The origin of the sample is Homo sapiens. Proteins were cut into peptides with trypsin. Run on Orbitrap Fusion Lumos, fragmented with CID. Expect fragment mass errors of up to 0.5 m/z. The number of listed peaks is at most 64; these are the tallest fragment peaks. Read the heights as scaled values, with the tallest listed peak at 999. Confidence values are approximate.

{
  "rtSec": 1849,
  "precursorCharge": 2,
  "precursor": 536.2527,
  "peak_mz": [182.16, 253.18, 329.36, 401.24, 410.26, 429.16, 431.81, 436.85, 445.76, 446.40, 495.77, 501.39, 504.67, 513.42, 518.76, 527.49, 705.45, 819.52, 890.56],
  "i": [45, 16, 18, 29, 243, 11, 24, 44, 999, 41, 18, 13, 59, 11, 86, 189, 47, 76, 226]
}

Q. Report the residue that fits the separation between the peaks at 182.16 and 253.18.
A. It works out to 71.02, which fits alanine (A) (residue mass 71.04).

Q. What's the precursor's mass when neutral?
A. Take the m/z, subtract 1.00728, multiply what remains by 2, and you get 1070.491 Da.

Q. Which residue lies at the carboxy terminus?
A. Tyrosine (Y)

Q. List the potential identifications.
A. {"(tmt)-VGDGM(ox)NAY": "99%"}

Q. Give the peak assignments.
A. 182.16 is y1, 253.18 is y2, 329.36 is b1, 501.39 is b3, 527.49 is precursor-H2O(2+), 705.45 is b5, 819.52 is b6, 890.56 is b7